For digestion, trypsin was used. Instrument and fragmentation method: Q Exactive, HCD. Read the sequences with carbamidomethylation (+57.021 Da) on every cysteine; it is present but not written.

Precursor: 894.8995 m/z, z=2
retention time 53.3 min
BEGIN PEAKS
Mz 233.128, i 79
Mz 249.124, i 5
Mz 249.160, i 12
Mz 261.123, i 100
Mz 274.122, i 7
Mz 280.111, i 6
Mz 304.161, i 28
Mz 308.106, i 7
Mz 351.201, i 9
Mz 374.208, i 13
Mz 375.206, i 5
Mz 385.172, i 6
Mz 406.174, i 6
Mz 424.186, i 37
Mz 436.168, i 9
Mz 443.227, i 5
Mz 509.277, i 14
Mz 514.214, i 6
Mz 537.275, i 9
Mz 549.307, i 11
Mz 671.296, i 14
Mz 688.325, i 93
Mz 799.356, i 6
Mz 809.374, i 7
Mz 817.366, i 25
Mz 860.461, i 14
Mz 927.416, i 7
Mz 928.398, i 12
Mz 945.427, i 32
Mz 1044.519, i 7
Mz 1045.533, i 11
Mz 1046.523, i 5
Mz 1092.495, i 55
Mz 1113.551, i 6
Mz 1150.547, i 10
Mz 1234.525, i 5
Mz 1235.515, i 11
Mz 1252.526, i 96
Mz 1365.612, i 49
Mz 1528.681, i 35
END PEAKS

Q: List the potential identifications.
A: YPYICFQEPSAEER
Match confidence: 99%
Other contenders: none

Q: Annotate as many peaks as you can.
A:
mz,ion
233.128,a2
261.123,b2
274.122,internal IC
280.111,internal CF-CO
304.161,y2
308.106,internal CF
374.208,internal PYI
385.172,internal EPSA
406.174,b3-H2O
424.186,b3
436.168,internal CFQ
509.277,a4
514.214,internal PSAEE
537.275,b4
671.296,y6-NH3
688.325,y6
799.356,y7-H2O
817.366,y7
927.416,y8-H2O
928.398,y8-NH3
945.427,y8
1092.495,y9
1234.525,y10-H2O
1252.526,y10
1365.612,y11
1528.681,y12

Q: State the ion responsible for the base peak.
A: What appears at m/z 261.123 is b2, namely the first 2 residues (YP), charge 1+.

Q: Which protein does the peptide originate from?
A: Abnormal spindle-like microcephaly-associated protein ASH domain-containing protein (LMXM_36_2880, E9AT66), residues 229 to 242.

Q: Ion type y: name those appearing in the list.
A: y2, y6, y7, y8, y9, y10, y11 and y12.

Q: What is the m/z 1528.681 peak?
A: The ion observed at m/z 1528.681 is y12. It represents the last 12 residues (YICFQEPSAEER), charge 1+.